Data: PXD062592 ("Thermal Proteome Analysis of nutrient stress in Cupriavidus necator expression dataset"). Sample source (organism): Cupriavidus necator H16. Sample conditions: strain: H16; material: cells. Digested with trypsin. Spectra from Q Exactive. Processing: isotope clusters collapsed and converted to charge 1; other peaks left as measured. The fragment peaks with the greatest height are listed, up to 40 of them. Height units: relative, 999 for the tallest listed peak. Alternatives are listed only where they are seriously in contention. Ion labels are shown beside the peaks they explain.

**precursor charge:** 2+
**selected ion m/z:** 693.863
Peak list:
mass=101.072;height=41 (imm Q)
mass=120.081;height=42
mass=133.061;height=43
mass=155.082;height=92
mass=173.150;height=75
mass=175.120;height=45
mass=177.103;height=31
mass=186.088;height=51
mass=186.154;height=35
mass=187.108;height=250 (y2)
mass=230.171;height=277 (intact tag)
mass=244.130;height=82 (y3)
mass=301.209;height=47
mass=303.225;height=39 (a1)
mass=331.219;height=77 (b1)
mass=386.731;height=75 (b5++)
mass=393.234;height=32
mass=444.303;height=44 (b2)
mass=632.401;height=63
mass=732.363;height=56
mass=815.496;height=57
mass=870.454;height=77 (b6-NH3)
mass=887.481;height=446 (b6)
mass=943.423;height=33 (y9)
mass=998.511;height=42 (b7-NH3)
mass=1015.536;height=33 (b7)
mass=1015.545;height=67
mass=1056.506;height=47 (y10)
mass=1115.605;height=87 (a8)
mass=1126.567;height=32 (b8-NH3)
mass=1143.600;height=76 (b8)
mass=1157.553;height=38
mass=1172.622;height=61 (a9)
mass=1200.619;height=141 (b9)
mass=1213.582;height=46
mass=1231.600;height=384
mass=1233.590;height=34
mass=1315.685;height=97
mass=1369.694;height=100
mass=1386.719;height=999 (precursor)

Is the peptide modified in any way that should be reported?
Yes. The peptide carries the following: a TMT 6/10/11-plex tag on the N-terminus.

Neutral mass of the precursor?
The m/z less the proton mass (1.00728), all multiplied by 2, is 1385.711 Da.

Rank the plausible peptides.
1. (tmt)-TIGRDDQQGPA	99%

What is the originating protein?
ABC-type transporter, periplasmic component: HAAT family (livK1, Q0K8G3), residues 142 to 152.

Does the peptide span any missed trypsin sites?
1, on the C-terminal side of R4.

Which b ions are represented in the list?
b1, b2, b5, b6, b7, b8 and b9.

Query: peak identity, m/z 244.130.
m/z 244.130 is y3: the last 3 residues (GPA), charge 1+.